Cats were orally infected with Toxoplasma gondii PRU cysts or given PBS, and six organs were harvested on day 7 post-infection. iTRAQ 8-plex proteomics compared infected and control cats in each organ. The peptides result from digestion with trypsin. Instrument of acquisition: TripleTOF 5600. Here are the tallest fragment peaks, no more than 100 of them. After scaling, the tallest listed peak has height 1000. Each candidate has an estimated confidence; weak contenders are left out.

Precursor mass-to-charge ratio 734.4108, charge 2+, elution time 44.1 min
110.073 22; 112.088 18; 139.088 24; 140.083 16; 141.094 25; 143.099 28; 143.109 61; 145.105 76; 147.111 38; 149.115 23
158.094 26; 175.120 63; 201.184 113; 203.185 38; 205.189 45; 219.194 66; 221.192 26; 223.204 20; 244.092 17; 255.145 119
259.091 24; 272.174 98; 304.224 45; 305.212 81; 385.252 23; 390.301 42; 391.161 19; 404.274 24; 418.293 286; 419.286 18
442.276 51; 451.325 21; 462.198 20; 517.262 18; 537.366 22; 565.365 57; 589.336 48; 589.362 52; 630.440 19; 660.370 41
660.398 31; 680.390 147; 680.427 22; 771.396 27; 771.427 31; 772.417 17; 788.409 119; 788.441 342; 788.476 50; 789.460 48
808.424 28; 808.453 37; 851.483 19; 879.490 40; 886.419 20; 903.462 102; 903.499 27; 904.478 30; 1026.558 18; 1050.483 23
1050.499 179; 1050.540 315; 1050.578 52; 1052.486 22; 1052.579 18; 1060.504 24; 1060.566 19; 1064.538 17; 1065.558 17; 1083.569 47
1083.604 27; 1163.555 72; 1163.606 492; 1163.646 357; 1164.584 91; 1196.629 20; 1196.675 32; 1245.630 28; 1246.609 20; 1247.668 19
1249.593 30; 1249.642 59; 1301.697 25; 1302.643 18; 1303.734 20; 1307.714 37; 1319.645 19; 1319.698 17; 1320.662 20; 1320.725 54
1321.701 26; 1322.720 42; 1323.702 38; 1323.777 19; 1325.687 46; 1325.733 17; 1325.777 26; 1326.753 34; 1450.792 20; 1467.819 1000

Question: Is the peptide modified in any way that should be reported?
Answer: Yes, namely an iTRAQ 8-plex tag on the N-terminus.

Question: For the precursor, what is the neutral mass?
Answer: Computed: 1466.807 Da. Method: (m/z − 1.00728) × 2.

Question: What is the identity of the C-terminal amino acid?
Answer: R, that is, arginine.

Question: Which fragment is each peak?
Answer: 112.09 = imm. R-NH3; 158.09 = y1-NH3; 175.12 = y1; 255.15 = y2-NH3; 272.17 = y2; 305.21 = intact tag; 385.25 = y3; 390.30 = a1; 391.16 = FDQ internal; 418.29 = b1; 442.28 = y4; 462.20 = FDQA internal; 517.26 = y9-NH3++; 537.37 = a2; 565.37 = b2; 589.34 = y5; 660.37 = y6; 680.39 = b3; 771.43 = y7-NH3; 788.44 = y7; 808.45 = b4; 879.49 = b5; 903.46 = y8; 1026.56 = b6; 1050.54 = y9; 1065.56 = b7-H2O; 1083.57 = b7; 1196.68 = b8; 1467.82 = precursor

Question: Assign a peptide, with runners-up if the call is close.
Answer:
1. [+304.2054]-LFDQAFGLPR (firm)

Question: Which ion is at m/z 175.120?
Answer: m/z 175.120 is y1: the last residue (R), charge 1+.

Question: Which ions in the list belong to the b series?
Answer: b1, b2, b3, b4, b5, b6, b7 and b8.

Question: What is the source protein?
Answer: Heat shock protein beta-1 (HSPB1, M3WWP2), residues 29 to 38 (not unique: other genes encoding it, 1).

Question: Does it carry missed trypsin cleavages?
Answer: There are none.